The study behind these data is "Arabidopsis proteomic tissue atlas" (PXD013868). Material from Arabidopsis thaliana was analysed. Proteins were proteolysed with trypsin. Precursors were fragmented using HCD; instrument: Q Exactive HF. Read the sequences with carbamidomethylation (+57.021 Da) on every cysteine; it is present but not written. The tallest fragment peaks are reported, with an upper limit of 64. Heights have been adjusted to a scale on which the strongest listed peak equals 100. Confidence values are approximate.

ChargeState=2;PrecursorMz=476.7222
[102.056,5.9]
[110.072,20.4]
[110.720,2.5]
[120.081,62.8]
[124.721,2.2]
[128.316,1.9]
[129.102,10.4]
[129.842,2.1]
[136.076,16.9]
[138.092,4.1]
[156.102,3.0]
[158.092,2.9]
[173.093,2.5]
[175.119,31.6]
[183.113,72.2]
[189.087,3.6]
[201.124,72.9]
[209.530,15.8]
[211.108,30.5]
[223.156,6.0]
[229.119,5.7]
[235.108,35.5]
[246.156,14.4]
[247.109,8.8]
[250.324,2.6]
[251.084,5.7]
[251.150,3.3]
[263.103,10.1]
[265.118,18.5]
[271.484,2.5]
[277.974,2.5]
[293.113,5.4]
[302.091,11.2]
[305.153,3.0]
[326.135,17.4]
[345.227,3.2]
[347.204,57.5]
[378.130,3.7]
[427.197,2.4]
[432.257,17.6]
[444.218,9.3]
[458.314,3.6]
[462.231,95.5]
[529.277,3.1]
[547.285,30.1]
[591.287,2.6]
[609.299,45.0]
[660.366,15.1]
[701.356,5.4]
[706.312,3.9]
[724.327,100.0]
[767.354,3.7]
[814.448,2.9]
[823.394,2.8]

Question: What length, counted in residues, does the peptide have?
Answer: 8 residues.

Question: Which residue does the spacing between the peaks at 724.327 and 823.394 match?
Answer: The residue mass of valine (V) is 99.068, which matches the gap of 99.067.

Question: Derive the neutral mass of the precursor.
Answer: 951.430 Da, which is the difference m/z − 1.00728 multiplied by 2.

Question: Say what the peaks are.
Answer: {"y1": 175.119, "y2": 246.156, "y3": 347.204, "y4": 462.231, "y5": 609.299, "y5²⁺": 305.153, "y6": 724.327, "y7": 823.394, "b2": 229.119, "y1-NH3": 158.092, "y4-H2O": 444.218, "y5-H2O": 591.287, "y6-H2O": 706.312, "b2-H2O": 211.108, "b3-H2O": 326.135, "a1": 102.056, "a2": 201.124, "internal TA": 173.093, "internal DF-CO": 235.108, "internal DF": 263.103, "internal DFD": 378.130, "Imm-F": 120.081}

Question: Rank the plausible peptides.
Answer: {"EVDFDTAR": 0.99}

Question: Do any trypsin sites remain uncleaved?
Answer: No, none.

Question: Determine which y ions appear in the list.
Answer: y1, y2, y3, y4, y5, y6 and y7.

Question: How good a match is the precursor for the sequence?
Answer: The deviation from the calculated m/z of 476.7222 is +0.1 ppm.